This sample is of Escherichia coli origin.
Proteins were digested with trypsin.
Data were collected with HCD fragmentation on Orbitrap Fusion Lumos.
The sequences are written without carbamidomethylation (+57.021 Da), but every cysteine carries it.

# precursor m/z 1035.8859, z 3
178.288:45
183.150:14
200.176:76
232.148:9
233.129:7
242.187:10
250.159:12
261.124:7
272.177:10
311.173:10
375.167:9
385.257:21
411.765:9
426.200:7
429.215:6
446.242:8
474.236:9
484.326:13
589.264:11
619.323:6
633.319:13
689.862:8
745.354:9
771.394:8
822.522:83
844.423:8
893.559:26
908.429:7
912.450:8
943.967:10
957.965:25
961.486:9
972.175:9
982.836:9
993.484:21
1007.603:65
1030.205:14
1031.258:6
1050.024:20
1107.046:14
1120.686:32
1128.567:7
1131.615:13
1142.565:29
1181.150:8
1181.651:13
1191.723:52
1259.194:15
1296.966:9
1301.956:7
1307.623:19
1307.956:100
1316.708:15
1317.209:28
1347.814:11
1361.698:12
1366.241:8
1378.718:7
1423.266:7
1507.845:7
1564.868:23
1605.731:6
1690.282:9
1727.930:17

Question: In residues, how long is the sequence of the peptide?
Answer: A total of 30 residues.

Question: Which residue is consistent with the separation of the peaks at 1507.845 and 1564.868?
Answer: Taking the difference yields 57.023, in agreement with glycine (G), residue mass 57.021.

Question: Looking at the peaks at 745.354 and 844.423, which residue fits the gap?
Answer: Measured gap 99.069 versus residue mass 99.068: a match to valine (V).

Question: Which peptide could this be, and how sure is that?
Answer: {"YPNVDGVVGLNHLYGCGVAINAPAAVVPIR": 0.98}

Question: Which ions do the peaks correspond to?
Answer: 385.257 (y3 +PIR), 484.326 (y4 +V), 822.522 (y8), 411.765 (y8 2+), 893.559 (y9 +A), 1007.603 (y10 +N), 1120.686 (y11 +I), 1191.723 (y12 +A), 1347.814 (y14 +GV), 1507.845 (y15 +C), 1564.868 (y16 +G), 1727.930 (y17 +Y), 1131.615 (y22 2+), 1181.150 (y23 2+ +V), 1259.194 (y25 2+ +GV), 1316.708 (y26 2+ +D), 1366.241 (y27 2+ +V), 1423.266 (y28 2+ +N), 261.124 (b2 +YP), 375.167 (b3 +N), 474.236 (b4 +V), 589.264 (b5 +D), 745.354 (b7 +GV), 844.423 (b8 +V), 1128.567 (b11 +GLN), 633.319 (b12 2+ +H), 1378.718 (b13 +L), 689.862 (b13 2+), 771.394 (b14 2+ +Y), 908.429 (b17 2+ +GCG), 957.965 (b18 2+ +V), 993.484 (b19 2+ +A), 1050.024 (b20 2+ +I), 1107.046 (b21 2+ +N), 1142.565 (b22 2+ +A), 1361.698 (b13-NH3), 233.129 (a2), 446.242 (a4), 1030.205 (precursor-NH3 3+), 311.173 (int. PNV), 426.200 (int. PNVD), 1181.651 (y23 2+ isotope), 1317.209 (y26 2+ isotope)

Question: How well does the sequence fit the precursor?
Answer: We calculate m/z 1035.8816, so the error is +4.2 ppm.

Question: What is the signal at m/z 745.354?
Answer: That's b7 at m/z 745.354, in other words the first 7 residues (YPNVDGV), charge 1+.

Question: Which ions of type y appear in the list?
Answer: y3, y4, y8, y9, y10, y11, y12, y14, y15, y16, y17, y22, y23, y25, y26, y27 and y28.

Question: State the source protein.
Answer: Galactarate dehydratase (L-threo-forming) (garD, P39829), residues 164 to 193.